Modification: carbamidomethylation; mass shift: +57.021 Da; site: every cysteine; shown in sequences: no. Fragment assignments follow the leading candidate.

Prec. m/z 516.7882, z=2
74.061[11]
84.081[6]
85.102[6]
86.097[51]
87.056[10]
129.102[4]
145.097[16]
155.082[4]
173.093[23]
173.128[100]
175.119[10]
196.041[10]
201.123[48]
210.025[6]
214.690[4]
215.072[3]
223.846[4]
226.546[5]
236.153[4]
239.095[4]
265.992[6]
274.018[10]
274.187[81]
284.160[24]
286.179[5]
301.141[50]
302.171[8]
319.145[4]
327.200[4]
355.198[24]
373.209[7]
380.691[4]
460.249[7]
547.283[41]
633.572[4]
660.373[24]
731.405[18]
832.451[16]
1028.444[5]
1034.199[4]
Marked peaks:
175.119,y(1)
274.187,y(2)
460.249,y(4)
547.283,y(5)
660.373,y(6)
731.405,y(7)
832.451,y(8)
201.123,b(2)
302.171,b(3)
373.209,b(4)
284.160,b(3)-H2O
355.198,b(4)-H2O
173.128,a(2)
145.097,internal-TA-CO
155.082,internal-TA-H2O
173.093,internal-TA
286.179,internal-LTA
74.061,imm T
86.097,imm L/I
Peptide call: SLTAISADVR
Confidence in the match: very strong
Also possible: none
Error: +0.7 ppm; Share of listed intensity explained: 77%; From protein: Acetyltransferase component of pyruvate dehydrogenase complex (CHLRE_09g386735v5, A0A2K3DCF4); Residues: 510-519; Organism: Chlamydomonas reinhardtii

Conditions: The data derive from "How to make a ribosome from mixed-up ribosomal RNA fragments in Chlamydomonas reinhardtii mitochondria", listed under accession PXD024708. Source organism: Chlamydomonas reinhardtii. Enzyme: trypsin. Instrument: Q Exactive.